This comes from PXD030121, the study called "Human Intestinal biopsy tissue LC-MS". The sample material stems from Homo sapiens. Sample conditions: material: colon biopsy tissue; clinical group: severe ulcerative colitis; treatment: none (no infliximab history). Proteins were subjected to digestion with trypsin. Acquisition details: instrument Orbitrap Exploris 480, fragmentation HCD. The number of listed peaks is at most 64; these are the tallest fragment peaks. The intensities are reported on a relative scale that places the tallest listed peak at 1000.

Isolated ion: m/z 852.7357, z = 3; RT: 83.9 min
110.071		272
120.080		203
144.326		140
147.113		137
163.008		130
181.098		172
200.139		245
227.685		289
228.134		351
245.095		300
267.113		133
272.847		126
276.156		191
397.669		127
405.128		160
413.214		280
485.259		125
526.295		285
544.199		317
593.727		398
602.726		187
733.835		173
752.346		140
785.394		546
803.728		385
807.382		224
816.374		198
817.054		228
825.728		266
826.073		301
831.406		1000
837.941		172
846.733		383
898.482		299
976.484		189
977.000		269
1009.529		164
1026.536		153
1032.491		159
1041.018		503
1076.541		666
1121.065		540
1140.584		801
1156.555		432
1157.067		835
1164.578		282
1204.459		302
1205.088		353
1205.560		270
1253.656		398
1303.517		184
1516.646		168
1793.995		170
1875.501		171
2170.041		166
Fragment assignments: 147.113 [y1 +K] | 276.156 [y2 +E] | 413.214 [y3 +H] | 526.295 [y4 +L] | 785.394 [y6 +C[+57.0215]V] | 898.482 [y7 +L] | 1026.536 [y8 +Q] | 1140.584 [y9 +N] | 1253.656 [y10 +L] | 976.484 [y16^2] | 1041.018 [y17^2 +E] | 1076.541 [y18^2 +A] | 1156.555 [y19^2 +C[+57.0215]] | 1205.088 [y20^2 +P] | 803.728 [y20^3] | 245.095 [b2 +M[+15.9949]P] | 405.128 [b3 +C[+57.0215]] | 1204.459 [b10] | 1303.517 [b11 +V] | 1205.560 [b20^2] | 1009.529 [y8-17] | 1032.491 [y17-17^2] | 181.098 [b2-64] | 831.406 [parent-64^3] | 846.733 [parent-18^3] | 200.139 [internal LN-28] | 228.134 [internal LN] | 110.071 [imm(H)] | 1157.067 [y19^2 13C]
Best hit: M[+15.9949]PC[+57.0215]AEDYLSVVLNQLC[+57.0215]VLHEK with a sodium ion in place of a proton (+21.982 Da); the site is not settled
Reliability: 0.75
Alternatives: MP[+15.9949]C[+57.0215]AEDYLSVVLNQLC[+57.0215]VLHEK, carrying a sodium ion in place of a proton (+21.982 Da) at an undetermined site (prob. 0.15)
The fragments leave the site open.
Precursor neutral mass: 2555.185 Da